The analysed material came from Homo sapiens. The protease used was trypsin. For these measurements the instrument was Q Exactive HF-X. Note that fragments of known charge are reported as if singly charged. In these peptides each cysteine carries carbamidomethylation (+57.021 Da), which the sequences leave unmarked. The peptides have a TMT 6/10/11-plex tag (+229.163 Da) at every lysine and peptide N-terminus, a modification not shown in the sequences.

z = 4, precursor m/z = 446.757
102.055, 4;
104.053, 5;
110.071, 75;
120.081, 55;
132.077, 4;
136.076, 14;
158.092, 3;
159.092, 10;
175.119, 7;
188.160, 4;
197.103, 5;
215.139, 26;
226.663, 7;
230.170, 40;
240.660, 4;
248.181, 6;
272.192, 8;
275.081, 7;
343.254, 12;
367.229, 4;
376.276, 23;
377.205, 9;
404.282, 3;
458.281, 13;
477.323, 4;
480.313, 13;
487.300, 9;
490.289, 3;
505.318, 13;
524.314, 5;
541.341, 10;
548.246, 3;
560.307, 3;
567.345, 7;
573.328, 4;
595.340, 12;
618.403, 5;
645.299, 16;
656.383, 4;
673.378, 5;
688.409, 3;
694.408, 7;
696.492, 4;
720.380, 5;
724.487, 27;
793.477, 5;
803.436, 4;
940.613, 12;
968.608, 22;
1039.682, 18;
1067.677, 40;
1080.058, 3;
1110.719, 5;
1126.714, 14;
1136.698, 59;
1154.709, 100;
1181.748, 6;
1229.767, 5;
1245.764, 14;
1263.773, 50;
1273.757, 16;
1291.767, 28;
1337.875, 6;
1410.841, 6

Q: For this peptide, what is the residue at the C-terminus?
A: Valine (V).

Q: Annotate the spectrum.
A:
- y2, 215.139
- b1, 367.229
- b2, 724.487
- b4, 968.608
- b5, 1067.677
- b6, 1154.709
- b7, 1291.767
- b6-18, 1136.698
- b7-18, 1273.757
- a2, 696.492
- a4, 940.613
- a5, 1039.682
- a6, 1126.714
- a7, 1263.773
- precursor(3+), 595.340
- imm M, 104.053
- imm H, 110.071
- imm F, 120.081
- cleaved tag, 230.170

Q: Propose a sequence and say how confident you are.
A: {"HKPFVSHFMPV": "99%"}